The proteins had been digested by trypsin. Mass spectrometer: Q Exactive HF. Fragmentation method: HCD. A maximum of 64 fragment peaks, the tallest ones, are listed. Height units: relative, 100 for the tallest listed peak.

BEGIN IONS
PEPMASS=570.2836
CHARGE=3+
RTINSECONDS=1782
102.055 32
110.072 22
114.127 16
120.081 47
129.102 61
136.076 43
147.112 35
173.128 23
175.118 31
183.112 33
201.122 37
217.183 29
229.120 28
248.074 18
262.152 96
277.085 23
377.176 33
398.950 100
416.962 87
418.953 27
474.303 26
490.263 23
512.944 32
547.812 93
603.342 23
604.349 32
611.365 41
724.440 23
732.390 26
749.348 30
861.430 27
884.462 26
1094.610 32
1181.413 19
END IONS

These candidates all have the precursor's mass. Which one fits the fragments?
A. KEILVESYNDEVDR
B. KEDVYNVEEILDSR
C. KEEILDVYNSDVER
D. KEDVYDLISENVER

Answer B: KEDVYNVEEILDSR. Matched fragment ions of the b and y series: 1 for A, 8 for B, 1 for C and 1 for D.

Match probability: 99%
Assignments:
mz,ion
102.055,imm E
136.076,imm Y
175.118,y(1)
262.152,y(2)
377.176,y(3)
490.263,y(4)
603.342,y(5)
732.390,y(6)
749.348,b(6)
861.430,y(7)